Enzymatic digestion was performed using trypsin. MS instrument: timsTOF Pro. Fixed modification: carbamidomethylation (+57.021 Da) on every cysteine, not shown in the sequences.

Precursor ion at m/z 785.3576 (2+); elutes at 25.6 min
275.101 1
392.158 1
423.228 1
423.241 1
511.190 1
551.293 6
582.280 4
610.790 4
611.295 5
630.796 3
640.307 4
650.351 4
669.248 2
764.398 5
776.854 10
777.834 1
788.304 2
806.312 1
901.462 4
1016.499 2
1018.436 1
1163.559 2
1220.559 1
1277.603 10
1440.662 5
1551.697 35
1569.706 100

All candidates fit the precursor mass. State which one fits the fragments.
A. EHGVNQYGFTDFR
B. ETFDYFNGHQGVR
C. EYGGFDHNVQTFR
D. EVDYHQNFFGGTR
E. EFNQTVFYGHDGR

Result: C, EYGGFDHNVQTFR. Matched b and y ions: 1 for A, 1 for B, 14 for C, 1 for D and 1 for E.

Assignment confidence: 99%
Fragment annotation: b2-H2O 275.101 | y3 423.241 | y4 551.293 | y9++ 582.280 | y10++ 610.790 | y10++ iso1 611.295 | y11-NH3++ 630.796 | y5 650.351 | b6 669.248 | y6 764.398 | precursor-NH3++ 776.854 | b7-H2O 788.304 | b7 806.312 | y7 901.462 | y8 1016.499 | y9 1163.559 | y10 1220.559 | y11 1277.603 | y12 1440.662 | precursor 1569.706